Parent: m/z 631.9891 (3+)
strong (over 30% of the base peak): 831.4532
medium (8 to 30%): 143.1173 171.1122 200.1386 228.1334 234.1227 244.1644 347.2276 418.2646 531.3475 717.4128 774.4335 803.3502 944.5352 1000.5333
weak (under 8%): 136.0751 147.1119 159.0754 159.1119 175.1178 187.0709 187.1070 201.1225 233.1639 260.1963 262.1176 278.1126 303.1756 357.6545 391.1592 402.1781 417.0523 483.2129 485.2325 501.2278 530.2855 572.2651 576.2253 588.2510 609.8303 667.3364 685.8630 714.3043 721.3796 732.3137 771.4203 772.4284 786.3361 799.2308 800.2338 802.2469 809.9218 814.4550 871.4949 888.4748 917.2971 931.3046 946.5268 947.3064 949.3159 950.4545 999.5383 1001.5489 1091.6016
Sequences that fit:
#1 [+57.0215]-AVSADSSGAFIGGGELASLK	60%
#2 AVSAD[+57.0215]SSGAFIGGGELASLK	10%
Precursor neutral mass: 1892.945 Da
Annotated peaks (first sequence):
m/z 831.4532: y9
m/z 143.1173: internal-IG-CO
m/z 774.4335: y8
m/z 944.5352: y10
m/z 200.1386: a2
m/z 803.3502: b9
m/z 347.2276: y3
m/z 171.1122: internal-IG
m/z 418.2646: y4
m/z 717.4128: y7
m/z 531.3475: y5
m/z 228.1334: b2
m/z 714.3043: b8-H2O
m/z 732.3137: b8
m/z 147.1119: y1
m/z 187.1070: internal-VS
m/z 501.2278: b5
m/z 159.1119: internal-VS-CO
m/z 187.0709: internal-AD
m/z 1091.6016: y11
m/z 260.1963: y2
m/z 483.2129: b5-H2O
m/z 201.1225: y4-NH3++
m/z 159.0754: internal-SA

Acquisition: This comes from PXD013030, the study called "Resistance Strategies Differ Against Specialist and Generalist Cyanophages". Sample details: organism: Synechococcus; treatment: cyanophage infection. Digestion was done with trypsin. Data were collected with HCD fragmentation on Q Exactive.